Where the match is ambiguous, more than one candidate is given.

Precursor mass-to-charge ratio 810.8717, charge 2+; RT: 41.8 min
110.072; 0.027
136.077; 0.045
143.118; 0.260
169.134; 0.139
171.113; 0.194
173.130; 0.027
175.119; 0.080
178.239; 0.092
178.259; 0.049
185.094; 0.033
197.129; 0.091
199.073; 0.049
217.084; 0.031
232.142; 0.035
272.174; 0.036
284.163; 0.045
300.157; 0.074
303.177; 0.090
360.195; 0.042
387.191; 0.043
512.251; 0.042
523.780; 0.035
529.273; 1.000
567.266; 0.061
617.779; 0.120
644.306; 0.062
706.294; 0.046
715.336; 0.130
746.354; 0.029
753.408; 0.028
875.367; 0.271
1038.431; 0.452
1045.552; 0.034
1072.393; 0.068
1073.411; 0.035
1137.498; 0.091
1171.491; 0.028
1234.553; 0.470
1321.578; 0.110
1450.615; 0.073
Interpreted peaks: 136.077: imm Y, 143.118: a_2, 169.134: internal-PV-CO, 171.113: b_2, 175.119: y_1, 185.094: internal-SP, 197.129: internal-PV, 199.073: internal-ES-H2O, 217.084: internal-ES, 232.142: y_2, 284.163: internal-SPV, 300.157: b_3, 303.177: y_3, 360.195: internal-PVY, 387.191: b_4, 512.251: y_5-NH3, 529.273: y_5, 617.779: y_11 2+, 644.306: y_6, 715.336: y_7, 875.367: y_8, 1038.431: y_9, 1137.498: y_10, 1234.553: y_11, 1321.578: y_12, 1450.615: y_13
Likeliest peptide: AVESPVYC(cam)ADPEAGR, probability 0.99
Mods: carbamidomethylation on C8 | Calculated monoisotopic mass: 1619.7250 Da | Intensity explained: 87% | Cleavages seen: 12 of 14 | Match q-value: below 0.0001

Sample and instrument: Species sampled: Moorella thermoacetica ATCC 39073. Sample conditions: strain: ATCC 39073. The proteins underwent trypsin digestion. MS2 spectra: HCD, acquired on Orbitrap Fusion Lumos.